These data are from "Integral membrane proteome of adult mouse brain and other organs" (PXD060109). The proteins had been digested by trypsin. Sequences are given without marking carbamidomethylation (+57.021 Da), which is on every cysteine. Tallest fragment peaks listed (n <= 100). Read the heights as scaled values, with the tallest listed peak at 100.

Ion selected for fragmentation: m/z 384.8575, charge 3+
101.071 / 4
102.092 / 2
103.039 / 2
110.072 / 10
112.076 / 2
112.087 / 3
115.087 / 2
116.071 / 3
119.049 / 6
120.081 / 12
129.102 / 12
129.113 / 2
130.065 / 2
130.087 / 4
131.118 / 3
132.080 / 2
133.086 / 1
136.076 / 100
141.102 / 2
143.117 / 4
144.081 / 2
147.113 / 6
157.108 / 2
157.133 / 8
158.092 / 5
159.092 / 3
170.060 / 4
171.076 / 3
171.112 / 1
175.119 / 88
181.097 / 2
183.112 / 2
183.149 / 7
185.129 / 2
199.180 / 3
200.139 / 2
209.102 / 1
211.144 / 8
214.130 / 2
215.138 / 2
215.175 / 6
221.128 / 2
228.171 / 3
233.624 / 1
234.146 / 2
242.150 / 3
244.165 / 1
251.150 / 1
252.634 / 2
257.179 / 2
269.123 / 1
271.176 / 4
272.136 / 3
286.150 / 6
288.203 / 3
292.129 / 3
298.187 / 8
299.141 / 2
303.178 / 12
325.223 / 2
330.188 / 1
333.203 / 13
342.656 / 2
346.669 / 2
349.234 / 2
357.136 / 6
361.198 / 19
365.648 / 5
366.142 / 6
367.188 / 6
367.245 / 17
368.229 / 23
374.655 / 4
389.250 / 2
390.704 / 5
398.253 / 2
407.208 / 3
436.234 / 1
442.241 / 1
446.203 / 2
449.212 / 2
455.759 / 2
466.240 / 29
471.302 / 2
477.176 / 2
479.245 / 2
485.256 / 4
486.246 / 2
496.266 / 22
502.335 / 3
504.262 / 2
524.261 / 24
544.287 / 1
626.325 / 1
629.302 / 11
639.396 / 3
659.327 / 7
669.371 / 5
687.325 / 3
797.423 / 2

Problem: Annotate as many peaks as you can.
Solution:
101.071: Q immonium
112.087: R-NH3 immonium
120.081: F immonium
129.113: a1+
136.076: Y immonium
157.108: y1-H2O+
158.092: y1-NH3+
175.119: y1+
214.130: b2+
233.624: y3++
286.150: y2-NH3+
292.129: internal YQ
303.178: y2+
333.203: a3+
361.198: b3+
449.212: y3-NH3+
466.240: y3+
496.266: a4+
524.261: b4+
629.302: y4+
659.327: a5+
687.325: b5+

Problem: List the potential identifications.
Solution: RGFYYYQR (99%)

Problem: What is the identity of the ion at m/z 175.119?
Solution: It is y1+ at m/z 175.119: the last residue (R), charge 1+.

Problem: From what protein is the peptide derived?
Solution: Dynamin-like GTPase OPA1, mitochondrial (Opa1, P58281), residues 858 to 865; it is shared, with other genes numbering 1.

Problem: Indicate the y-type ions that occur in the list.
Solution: y1, y2, y3 and y4.